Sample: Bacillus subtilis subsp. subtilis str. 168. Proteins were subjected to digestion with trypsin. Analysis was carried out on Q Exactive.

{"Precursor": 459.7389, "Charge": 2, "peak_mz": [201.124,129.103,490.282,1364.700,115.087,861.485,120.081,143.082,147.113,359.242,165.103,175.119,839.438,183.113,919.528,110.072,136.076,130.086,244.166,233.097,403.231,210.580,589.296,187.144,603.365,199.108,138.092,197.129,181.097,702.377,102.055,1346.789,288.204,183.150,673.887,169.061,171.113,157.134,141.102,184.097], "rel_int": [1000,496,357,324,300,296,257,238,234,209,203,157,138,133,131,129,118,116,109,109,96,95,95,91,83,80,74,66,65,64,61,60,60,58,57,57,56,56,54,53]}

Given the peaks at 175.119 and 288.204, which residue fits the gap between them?
Observed difference: 113.085. Matching residue: leucine or isoleucine (L/I). Residue mass: 113.084.

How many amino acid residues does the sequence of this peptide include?
Length: 8 residues.

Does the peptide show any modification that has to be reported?
No modification to report.

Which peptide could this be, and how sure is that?
EGEIMAIR (prob. 0.99)

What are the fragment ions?
a(1): 102.055
b(2)-H2O: 169.061
y(1): 175.119
y(2): 288.204
y(3): 359.242
y(4): 490.282
y(5): 603.365

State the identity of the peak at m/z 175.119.
The peak at m/z 175.119 comes from y(1), that is, the last residue (R), charge 1+.